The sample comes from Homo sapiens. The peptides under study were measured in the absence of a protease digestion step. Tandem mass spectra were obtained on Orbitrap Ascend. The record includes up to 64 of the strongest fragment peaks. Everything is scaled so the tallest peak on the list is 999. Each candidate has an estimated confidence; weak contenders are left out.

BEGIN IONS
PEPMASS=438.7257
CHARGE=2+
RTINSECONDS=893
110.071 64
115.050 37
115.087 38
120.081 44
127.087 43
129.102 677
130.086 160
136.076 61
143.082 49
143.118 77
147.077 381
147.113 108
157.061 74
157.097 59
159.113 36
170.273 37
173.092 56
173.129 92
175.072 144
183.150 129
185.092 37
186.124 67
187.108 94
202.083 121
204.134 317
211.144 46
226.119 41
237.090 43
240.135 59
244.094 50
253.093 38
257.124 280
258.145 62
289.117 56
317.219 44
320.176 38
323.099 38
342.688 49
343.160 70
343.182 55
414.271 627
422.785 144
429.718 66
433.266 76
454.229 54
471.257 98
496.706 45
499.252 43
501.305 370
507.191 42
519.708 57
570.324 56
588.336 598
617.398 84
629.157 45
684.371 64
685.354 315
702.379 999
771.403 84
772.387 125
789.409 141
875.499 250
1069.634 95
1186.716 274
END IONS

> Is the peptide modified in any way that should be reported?
None to report.

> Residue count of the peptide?
It contains 9 residues.

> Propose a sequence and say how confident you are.
SSNSSPIGK [confident, 99%]

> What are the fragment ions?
{"147.113": "y1", "204.134": "y2", "317.219": "y3", "414.271": "y4", "501.305": "y5", "588.336": "y6", "702.379": "y7", "789.409": "y8", "175.072": "b2", "289.117": "b3", "129.102": "y1-H2O", "130.086": "y1-NH3", "186.124": "y2-H2O", "187.108": "y2-NH3", "570.324": "y6-H2O", "684.371": "y7-H2O", "685.354": "y7-NH3", "342.688": "y7-H2O²⁺", "343.182": "y7-NH3²⁺", "771.403": "y8-H2O", "772.387": "y8-NH3", "157.061": "b2-H2O", "147.077": "a2", "429.718": "prec-H2O²⁺", "157.097": "int(SP-CO)", "183.150": "int(PI-CO)", "185.092": "int(SP)", "202.083": "int(SN)", "211.144": "int(PI)"}

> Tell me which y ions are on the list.
y1, y2, y3, y4, y5, y6, y7 and y8.

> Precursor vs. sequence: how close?
The calculated m/z equals 438.7247; accordingly, the error equals +2.3 ppm.

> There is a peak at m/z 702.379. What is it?
m/z: 702.379 | Ion: y7 | Description: the last 7 residues (NSSPIGK), charge 1+

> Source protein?
Telomere-associated protein RIF1 (RIF1, Q5UIP0), residues 2230 to 2238.